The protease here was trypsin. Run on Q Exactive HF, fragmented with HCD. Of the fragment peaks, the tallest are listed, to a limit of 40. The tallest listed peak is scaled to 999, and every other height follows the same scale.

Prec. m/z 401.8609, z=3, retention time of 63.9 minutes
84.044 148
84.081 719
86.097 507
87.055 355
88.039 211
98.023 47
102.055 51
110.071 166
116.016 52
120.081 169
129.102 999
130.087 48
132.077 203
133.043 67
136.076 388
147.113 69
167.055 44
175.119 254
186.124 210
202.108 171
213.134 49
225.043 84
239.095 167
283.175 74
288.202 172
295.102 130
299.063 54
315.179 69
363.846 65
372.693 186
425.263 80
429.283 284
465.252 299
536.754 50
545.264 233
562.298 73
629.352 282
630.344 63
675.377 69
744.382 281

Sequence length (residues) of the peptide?
Its length is 10 residues.

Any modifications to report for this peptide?
Yes, namely carbamidomethylation on C2.

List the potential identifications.
NC(cam)GKDGFHLR, probability 99%

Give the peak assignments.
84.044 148 none
84.081 719 K-NH3 immonium
86.097 507 L/I immonium
87.055 355 a1
88.039 211 D immonium
98.023 47 none
102.055 51 none
110.071 166 H immonium
116.016 52 none
120.081 169 F immonium
129.102 999 none
130.087 48 none
132.077 203 none
133.043 67 C(cam) immonium
136.076 388 none
147.113 69 none
167.055 44 none
175.119 254 y1
186.124 210 internal GK
202.108 171 none
213.134 49 y3^2
225.043 84 none
239.095 167 none
283.175 74 none
288.202 172 y2
295.102 130 none
299.063 54 none
315.179 69 y5^2
363.846 65 y9^3
372.693 186 y6^2
425.263 80 y3
429.283 284 none
465.252 299 y8^2
536.754 50 y9-NH3^2
545.264 233 y9^2
562.298 73 none
629.352 282 y5
630.344 63 none
675.377 69 none
744.382 281 y6